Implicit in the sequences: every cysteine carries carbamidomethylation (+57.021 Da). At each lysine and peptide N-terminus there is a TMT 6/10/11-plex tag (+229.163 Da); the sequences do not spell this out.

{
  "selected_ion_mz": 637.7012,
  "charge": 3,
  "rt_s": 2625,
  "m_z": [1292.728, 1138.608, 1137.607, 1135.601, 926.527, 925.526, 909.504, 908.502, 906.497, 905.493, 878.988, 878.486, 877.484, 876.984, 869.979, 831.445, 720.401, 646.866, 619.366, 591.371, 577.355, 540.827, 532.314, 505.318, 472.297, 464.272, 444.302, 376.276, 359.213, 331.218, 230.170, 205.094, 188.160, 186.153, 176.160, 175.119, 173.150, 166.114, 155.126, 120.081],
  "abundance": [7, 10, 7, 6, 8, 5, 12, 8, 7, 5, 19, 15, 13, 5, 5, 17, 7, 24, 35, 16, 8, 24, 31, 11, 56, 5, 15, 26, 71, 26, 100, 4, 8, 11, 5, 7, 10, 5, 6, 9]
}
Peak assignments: {"376.276": "y1", "505.318": "y2", "540.827": "y4^2+", "1292.728": "y6", "646.866": "y6^2+", "720.401": "y7^2+", "359.213": "b1", "472.297": "b2", "619.366": "b3", "831.445": "b5", "532.314": "y4-NH3^2+", "331.218": "a1", "444.302": "a2", "591.371": "a3", "120.081": "F immonium", "230.170": "intact tag"}
Interpretation: ELFPDW[Dioxidation]KEK - 90%
Mods: dioxidation on W6 | Monoisotopic mass: 1910.0758 Da | Backbone bonds with an ion: 6 of 8 | Source protein: Electron transfer flavoprotein-ubiquinone oxidoreductase, mitochondrial (Etfdh, Q921G7) | Location: 125-133 | Species: Mus musculus | Order not shown by the fragments: P4-D5, W6-K7

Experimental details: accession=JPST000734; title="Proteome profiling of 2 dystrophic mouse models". The specimen is from Mus musculus. Conditions of this sample: strain: C57BL/6 background; material: tibialis anterior muscle; health: mixed: healthy and Duchenne muscular dystrophy models; time: 16 weeks of age; multiplexed genotypes: wild type, mdx, mdx52 (3 mice each); fraction: IEF fraction 63. Enzyme: trypsin. Recorded with HCD fragmentation (instrument: Q Exactive).